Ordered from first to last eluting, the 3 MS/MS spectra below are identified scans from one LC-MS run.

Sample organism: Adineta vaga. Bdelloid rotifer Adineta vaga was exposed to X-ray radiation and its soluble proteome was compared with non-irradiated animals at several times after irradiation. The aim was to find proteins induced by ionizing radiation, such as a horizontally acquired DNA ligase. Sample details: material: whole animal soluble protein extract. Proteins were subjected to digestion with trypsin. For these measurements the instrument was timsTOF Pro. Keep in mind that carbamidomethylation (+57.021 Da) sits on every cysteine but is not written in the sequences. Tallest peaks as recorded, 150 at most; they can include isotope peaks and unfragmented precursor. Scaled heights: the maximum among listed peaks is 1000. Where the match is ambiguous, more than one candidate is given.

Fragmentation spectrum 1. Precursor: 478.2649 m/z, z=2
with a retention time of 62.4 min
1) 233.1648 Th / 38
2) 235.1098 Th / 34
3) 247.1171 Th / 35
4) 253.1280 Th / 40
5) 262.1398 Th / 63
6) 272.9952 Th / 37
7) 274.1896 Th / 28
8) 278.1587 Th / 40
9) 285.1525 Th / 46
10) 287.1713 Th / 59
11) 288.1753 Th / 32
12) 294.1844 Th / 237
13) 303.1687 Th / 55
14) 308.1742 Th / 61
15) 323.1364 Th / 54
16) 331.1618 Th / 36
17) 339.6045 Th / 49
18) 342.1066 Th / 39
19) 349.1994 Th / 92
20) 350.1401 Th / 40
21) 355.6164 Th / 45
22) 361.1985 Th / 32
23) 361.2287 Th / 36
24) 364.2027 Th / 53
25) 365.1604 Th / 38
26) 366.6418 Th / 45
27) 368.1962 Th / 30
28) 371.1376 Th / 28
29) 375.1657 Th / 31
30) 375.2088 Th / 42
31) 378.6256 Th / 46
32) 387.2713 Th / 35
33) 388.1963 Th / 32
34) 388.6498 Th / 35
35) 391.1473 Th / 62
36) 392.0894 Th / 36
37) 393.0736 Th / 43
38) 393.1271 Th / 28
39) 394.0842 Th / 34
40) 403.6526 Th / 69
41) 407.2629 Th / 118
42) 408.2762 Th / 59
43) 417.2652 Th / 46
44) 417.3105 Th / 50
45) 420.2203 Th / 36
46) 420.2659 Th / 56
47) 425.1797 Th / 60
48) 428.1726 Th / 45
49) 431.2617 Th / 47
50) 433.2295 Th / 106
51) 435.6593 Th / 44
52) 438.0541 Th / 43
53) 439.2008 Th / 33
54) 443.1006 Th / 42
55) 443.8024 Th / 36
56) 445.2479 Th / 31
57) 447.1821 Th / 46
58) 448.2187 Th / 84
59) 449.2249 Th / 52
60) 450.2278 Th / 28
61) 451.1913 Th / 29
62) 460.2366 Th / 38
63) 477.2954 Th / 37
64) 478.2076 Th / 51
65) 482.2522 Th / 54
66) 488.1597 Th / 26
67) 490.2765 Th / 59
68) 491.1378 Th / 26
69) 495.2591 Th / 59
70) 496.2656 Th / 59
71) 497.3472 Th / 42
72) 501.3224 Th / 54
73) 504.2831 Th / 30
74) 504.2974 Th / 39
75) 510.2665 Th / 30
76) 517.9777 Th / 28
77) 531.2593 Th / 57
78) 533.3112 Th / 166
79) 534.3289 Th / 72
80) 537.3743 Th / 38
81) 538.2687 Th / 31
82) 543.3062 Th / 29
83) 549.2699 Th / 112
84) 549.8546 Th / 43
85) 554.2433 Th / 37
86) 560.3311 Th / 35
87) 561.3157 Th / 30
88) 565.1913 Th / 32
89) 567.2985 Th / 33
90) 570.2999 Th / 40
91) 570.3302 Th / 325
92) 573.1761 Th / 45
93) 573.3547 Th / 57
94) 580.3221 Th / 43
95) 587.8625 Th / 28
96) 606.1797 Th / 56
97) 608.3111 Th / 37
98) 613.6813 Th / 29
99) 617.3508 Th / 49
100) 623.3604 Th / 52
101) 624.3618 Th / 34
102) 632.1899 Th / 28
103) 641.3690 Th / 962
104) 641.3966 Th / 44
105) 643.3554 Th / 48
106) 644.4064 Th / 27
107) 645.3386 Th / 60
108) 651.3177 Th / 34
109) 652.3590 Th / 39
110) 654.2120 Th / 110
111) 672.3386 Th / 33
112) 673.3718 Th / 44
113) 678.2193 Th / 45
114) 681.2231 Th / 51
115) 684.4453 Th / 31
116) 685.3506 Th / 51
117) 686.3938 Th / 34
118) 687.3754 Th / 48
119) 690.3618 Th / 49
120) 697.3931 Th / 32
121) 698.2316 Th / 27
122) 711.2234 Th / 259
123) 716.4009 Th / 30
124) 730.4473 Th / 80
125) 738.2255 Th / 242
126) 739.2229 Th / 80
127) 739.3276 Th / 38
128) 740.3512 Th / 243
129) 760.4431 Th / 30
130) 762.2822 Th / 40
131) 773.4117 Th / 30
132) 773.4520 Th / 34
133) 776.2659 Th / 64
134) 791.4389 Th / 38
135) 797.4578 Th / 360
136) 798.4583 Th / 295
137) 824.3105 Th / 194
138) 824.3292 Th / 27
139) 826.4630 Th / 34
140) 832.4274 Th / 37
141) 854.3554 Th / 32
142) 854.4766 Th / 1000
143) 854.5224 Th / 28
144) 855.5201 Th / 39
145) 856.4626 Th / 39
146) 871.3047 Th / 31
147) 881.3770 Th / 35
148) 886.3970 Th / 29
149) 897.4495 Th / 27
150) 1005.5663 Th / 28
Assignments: 294.1844 -> y(2) +FK | 407.2629 -> y(3) +L | 570.3302 -> y(4) +Y | 641.3690 -> y(5) +A | 797.4578 -> y(7) +GV | 854.4766 -> y(8) +G | 549.2699 -> b(6) | 368.1962 -> b(5)-H2O | 531.2593 -> b(6)-H2O | 495.2591 -> int. AYLF | 798.4583 -> y(7) 13C
Best candidate: TGGVAYLFK
ID confidence: 0.90
Modifications: none | Measured neutral mass: 954.515 Da

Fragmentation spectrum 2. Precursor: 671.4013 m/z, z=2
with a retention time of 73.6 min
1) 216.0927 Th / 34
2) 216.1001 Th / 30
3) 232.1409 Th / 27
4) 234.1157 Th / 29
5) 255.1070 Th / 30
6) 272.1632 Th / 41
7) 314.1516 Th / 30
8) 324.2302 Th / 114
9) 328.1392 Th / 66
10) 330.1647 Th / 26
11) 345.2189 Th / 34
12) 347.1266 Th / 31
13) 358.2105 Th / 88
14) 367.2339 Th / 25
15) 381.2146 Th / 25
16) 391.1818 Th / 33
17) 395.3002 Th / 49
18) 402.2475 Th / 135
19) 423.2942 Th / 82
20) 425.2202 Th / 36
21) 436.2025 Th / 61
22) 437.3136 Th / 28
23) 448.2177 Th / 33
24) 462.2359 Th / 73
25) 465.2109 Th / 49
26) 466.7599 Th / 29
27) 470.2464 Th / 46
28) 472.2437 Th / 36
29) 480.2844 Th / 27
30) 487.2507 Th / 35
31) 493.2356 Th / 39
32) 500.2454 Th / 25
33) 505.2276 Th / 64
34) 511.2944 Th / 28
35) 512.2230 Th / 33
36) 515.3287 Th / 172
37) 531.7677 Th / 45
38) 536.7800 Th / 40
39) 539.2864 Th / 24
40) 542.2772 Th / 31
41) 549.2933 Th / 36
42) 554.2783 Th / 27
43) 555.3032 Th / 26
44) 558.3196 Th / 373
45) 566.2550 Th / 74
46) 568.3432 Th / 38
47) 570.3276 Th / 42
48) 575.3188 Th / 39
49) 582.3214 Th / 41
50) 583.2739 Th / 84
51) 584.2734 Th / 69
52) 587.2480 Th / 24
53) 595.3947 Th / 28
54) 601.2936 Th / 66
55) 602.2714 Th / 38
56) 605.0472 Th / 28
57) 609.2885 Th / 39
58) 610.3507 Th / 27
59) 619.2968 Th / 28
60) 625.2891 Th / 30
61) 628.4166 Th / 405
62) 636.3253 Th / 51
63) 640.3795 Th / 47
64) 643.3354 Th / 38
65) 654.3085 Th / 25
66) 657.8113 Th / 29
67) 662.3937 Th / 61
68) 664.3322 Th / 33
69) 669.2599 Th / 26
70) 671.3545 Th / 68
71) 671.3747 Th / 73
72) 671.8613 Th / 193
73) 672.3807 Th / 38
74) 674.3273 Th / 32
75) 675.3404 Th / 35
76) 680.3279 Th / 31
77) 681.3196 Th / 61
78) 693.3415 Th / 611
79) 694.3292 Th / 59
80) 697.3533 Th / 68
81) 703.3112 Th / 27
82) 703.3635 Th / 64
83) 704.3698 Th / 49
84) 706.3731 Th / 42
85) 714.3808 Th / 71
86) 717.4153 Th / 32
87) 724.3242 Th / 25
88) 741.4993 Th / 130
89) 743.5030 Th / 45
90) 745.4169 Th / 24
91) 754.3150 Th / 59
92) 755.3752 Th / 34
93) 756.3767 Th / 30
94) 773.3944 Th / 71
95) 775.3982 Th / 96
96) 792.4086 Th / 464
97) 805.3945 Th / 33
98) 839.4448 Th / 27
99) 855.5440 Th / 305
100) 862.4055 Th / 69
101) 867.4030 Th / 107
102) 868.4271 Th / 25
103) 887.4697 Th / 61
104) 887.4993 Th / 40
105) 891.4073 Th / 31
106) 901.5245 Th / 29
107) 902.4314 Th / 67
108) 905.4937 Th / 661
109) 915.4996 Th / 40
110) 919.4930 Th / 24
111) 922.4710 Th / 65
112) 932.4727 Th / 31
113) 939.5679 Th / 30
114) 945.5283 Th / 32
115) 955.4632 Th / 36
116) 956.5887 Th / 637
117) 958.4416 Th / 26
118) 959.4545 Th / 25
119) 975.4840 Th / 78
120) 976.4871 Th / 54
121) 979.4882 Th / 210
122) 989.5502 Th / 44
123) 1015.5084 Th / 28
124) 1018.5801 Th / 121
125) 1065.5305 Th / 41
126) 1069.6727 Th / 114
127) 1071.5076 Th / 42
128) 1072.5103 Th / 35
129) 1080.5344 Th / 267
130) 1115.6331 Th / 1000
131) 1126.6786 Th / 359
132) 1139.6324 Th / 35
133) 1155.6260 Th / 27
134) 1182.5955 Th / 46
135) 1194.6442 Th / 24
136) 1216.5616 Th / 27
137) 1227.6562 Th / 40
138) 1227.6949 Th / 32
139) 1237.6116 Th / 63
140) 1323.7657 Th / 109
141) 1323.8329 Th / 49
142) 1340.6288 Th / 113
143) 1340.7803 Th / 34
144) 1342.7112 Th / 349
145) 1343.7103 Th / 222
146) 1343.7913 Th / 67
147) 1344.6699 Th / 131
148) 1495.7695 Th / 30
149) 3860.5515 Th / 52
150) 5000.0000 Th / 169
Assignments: 436.2025 -> y(4) | 549.2933 -> y(5) +L | 636.3253 -> y(6) +S | 693.3415 -> y(7) +G | 792.4086 -> y(8) +V | 905.4937 -> y(9) +L | 1018.5801 -> y(10) +I | 1115.6331 -> y(11) +P | 558.3196 -> y(11)^2+ | 324.2302 -> b(3) +LIP | 437.3136 -> b(4) +I | 619.2968 -> y(6)-NH3 | 675.3404 -> y(7)-H2O | 662.3937 -> p-H2O^2+ | 423.2942 -> int. PILV
Best candidate: LIPILVGSLDSSK
ID confidence: 0.99
Modifications: none | Measured neutral mass: 1340.788 Da

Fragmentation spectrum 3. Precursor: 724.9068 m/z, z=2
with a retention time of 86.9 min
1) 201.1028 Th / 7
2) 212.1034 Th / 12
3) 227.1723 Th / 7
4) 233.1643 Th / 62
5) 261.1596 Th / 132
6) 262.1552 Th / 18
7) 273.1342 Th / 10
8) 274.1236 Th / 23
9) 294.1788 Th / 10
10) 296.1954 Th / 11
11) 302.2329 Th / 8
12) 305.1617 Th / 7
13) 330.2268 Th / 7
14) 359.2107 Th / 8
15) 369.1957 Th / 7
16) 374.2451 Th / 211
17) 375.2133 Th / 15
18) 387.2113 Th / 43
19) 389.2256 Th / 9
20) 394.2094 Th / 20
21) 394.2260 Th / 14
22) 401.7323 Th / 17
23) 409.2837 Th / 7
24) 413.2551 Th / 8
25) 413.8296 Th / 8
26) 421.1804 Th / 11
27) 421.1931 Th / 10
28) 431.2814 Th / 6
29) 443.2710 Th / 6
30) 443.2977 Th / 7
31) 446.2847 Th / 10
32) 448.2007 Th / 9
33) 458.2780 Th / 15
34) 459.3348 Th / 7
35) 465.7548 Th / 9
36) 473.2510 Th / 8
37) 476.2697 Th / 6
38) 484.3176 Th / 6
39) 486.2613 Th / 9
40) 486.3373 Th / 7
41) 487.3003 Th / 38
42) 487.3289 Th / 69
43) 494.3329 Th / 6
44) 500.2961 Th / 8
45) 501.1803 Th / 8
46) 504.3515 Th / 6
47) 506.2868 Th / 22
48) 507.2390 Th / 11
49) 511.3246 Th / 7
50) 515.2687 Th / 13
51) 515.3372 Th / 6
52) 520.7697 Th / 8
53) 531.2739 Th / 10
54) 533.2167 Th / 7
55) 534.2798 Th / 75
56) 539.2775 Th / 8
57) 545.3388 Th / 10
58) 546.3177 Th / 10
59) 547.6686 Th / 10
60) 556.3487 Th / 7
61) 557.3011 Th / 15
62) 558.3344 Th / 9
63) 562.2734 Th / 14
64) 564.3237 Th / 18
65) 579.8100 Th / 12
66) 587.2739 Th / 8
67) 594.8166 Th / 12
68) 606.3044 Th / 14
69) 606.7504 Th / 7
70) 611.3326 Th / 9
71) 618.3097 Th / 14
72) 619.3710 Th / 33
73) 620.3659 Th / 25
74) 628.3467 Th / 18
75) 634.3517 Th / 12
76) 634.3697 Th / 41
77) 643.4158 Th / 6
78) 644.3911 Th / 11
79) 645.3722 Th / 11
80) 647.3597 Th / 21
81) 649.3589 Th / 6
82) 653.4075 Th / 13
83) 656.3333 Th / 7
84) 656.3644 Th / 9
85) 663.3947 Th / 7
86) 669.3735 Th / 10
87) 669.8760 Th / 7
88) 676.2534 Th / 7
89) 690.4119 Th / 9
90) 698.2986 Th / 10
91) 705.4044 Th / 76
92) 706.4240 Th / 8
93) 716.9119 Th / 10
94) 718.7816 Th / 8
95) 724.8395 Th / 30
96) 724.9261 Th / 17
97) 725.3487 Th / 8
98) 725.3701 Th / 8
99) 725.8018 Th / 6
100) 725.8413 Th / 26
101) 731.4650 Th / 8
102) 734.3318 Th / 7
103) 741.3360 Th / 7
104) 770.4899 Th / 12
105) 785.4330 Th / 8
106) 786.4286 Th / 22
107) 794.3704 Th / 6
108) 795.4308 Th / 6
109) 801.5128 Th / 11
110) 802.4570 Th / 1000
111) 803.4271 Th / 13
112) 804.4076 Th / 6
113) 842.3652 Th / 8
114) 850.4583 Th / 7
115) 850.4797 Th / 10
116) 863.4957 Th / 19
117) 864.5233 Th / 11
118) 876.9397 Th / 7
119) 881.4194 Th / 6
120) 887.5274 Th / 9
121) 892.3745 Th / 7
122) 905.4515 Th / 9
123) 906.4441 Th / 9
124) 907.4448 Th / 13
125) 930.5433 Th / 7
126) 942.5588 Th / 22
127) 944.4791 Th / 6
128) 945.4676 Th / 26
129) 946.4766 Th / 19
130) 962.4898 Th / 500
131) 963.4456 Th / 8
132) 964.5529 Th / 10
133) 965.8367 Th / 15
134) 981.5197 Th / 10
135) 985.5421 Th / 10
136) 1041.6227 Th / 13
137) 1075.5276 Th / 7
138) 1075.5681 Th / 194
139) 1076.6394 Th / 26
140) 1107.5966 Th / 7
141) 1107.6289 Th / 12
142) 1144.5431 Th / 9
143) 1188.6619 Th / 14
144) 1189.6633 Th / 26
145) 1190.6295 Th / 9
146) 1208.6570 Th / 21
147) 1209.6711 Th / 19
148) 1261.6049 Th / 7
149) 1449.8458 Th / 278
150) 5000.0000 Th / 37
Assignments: 487.3003 -> y(5) | 634.3697 -> y(6) +F | 705.4044 -> y(7) +A | 802.4570 -> y(8) +P | 401.7323 -> y(8)^2+ | 962.4898 -> y(9) +C | 1075.5681 -> y(10) +L | 1188.6619 -> y(11) +L | 261.1596 -> b(2) +LF | 374.2451 -> b(3) +L | 487.3289 -> b(4) +L | 647.3597 -> b(5) +C | 413.2551 -> y(4)-NH3 | 785.4330 -> y(8)-NH3 | 945.4676 -> y(9)-NH3 | 233.1643 -> a(2) | 459.3348 -> a(4) | 274.1236 -> int. LC | 946.4766 -> y(9)-NH3 13C
Best candidate: LFLLCPAFGLAAR
ID confidence: 0.98
Modifications: only the fixed ones | Measured neutral mass: 1447.799 Da